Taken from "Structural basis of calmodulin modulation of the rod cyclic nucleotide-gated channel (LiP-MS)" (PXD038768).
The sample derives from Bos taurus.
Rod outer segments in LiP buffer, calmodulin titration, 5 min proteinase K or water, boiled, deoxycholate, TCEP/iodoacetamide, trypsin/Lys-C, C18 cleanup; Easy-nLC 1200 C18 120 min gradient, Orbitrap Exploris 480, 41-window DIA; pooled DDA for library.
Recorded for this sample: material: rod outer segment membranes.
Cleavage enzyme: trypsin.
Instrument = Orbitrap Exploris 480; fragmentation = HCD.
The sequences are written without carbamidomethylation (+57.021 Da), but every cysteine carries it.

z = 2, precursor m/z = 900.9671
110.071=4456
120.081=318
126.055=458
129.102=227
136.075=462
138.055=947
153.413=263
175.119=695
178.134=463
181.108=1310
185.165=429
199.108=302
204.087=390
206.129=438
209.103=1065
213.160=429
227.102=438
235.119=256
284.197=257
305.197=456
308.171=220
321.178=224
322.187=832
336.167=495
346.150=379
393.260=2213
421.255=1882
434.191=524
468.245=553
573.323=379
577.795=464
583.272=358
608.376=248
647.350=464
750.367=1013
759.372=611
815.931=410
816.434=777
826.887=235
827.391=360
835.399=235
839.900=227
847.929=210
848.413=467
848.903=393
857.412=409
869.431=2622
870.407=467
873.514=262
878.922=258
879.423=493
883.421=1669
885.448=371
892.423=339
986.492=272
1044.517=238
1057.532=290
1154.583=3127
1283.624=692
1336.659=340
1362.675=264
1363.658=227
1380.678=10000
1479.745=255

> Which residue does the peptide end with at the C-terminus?
Arginine, i.e. R.

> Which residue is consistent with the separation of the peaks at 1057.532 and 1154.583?
Between the peaks lies a gap of 97.051, matching proline (P), for which the residue mass is 97.053.

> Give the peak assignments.
175.119 = y1, 322.187 = y2, 885.448 = y7, 986.492 = y8, 1057.532 = y9, 1154.583 = y10, 577.795 = y10++, 1283.624 = y11, 1380.678 = y12, 759.372 = y13++, 213.160 = b2, 284.197 = b3, 421.255 = b4, 647.350 = b6, 1479.745 = b14, 1362.675 = y12-H2O, 1363.658 = y12-NH3, 750.367 = y13-H2O++, 185.165 = a2, 393.260 = a4, 181.108 = internal-AH-CO, 199.108 = internal-PE-CO, 209.103 = internal-AH, 227.102 = internal-PE, 235.119 = internal-HP, 308.171 = internal-VAH, 110.071 = H immonium, 120.081 = F immonium, 136.075 = Y immonium

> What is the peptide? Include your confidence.
LVAHPEPATGYTLEFR [very high, 99%]